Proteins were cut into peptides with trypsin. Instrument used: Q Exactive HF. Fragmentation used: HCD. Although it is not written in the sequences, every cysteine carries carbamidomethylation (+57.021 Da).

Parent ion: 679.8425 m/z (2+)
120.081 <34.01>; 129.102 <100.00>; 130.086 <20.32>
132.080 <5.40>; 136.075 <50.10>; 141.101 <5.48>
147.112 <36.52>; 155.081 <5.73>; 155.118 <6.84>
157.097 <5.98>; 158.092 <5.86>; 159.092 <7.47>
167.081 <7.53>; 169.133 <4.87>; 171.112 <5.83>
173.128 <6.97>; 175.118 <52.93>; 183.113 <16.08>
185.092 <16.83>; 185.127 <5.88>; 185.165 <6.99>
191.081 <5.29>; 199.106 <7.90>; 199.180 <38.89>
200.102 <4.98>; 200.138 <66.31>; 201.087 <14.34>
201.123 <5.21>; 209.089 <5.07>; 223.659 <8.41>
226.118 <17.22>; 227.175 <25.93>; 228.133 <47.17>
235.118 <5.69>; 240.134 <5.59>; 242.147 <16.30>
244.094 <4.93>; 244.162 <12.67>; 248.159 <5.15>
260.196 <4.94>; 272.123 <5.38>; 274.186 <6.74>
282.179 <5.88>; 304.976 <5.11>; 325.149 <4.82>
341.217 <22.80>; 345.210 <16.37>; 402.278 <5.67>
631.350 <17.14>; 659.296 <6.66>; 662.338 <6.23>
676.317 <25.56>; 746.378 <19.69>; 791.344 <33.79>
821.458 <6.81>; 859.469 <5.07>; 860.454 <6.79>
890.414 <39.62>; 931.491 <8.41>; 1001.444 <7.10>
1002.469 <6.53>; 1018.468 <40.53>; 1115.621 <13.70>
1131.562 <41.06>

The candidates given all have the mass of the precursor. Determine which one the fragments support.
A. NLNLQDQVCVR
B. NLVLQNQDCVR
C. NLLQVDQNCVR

(C)
Series b and y, matched ions: 4 for A, 5 for B and 9 for C.

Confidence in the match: 0.99
Annotated peaks:
- y1-NH3, 158.092
- y1, 175.118
- a2, 200.138
- b2, 228.133
- y2, 274.186
- b3, 341.217
- y5-NH3, 659.296
- y5, 676.317
- y6, 791.344
- y7, 890.414
- y8-NH3, 1001.444
- y8, 1018.468
- y9, 1131.562